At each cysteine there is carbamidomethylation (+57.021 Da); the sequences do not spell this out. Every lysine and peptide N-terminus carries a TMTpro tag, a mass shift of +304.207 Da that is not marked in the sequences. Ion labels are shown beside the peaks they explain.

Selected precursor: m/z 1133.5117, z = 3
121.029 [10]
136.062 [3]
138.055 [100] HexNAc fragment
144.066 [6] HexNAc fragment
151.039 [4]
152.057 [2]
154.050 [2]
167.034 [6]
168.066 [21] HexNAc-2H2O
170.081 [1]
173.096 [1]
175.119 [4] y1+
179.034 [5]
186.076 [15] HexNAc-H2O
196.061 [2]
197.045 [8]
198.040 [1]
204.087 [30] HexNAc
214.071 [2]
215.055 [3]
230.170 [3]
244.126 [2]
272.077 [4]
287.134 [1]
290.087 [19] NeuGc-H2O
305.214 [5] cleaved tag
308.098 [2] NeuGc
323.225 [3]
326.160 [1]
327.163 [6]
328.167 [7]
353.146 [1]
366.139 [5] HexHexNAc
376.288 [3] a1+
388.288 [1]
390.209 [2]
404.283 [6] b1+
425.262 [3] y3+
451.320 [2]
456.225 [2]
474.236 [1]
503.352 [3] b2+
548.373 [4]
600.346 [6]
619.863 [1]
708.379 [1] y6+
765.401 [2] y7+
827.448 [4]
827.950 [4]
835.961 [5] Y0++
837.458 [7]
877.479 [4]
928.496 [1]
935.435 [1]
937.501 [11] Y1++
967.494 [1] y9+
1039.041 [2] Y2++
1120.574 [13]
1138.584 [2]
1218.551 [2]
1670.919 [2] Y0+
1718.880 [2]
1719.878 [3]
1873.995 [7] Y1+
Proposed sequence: VVN(+1726.59)STTGPGEHLR at M+1 (fairly confident, 90%)
Mods: an N-glycan of composition HexNAc3Hex5NeuGc1 on N3; Elemental formula: C130[13C]7H226N24[15N]2O72; Backbone bonds with an ion: 7 of 12; Protein's organism: Mus musculus; Order not shown by the fragments: N3-S4, P8-E10, H11-L12

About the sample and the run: The sample is from Mus musculus. Protease for the digest: trypsin. Run on Q Exactive HF, fragmented with HCD.